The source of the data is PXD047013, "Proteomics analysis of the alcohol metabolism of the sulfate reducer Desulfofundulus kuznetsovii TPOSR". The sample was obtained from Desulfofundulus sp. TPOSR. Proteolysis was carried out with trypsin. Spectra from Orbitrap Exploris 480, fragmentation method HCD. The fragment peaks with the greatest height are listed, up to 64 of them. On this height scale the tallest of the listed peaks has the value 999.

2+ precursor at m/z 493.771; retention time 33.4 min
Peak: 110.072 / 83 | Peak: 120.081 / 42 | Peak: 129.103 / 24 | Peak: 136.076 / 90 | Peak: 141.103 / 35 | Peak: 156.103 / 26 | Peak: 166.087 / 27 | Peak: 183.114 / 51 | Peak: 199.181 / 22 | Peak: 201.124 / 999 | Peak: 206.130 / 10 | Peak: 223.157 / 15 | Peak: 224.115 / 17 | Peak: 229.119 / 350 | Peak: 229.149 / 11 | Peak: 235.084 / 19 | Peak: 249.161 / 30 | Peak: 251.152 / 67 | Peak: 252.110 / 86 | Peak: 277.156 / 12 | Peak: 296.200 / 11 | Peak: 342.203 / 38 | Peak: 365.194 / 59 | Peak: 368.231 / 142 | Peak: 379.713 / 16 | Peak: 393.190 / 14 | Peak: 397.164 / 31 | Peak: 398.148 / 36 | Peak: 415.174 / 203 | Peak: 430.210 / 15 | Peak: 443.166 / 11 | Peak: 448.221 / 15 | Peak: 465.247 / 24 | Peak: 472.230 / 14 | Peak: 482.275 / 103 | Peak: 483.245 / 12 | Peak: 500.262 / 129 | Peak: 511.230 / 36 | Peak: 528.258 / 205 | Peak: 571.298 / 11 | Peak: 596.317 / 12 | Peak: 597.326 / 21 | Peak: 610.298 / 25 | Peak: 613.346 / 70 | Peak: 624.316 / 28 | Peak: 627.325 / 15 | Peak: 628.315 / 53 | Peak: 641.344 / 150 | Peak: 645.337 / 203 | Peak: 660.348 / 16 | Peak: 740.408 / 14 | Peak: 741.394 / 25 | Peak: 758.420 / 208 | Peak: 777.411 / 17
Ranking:
  DLLYNHLV [very likely]
Modified residues: none
Formula: C46H71N11O13
Calculated mass: 985.5233 Da
Share of listed intensity explained: 76%
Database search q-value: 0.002
Neutral mass: 985.527 Da
Peptide ends: one end was not made by the enzyme
Order taken from the database: D1-L2, H6-V8
Annotated peaks: 110.072 (imm. H) | 136.076 (imm. Y) | 201.124 (a2) | 223.157 (int. HL-28) | 224.115 (int. NH-28) | 229.119 (b2) | 249.161 (int. LY-28) | 251.152 (int. HL) | 252.110 (int. NH) | 277.156 (int. LY) | 342.203 (b3) | 365.194 (int. NHL) | 368.231 (y3) | 379.713 (y6^2+) | 415.174 (int. YNH) | 465.247 (y4-17) | 482.275 (y4) | 528.258 (int. LYNH) | 628.315 (y5-17) | 645.337 (y5) | 741.394 (y6-17) | 758.420 (y6)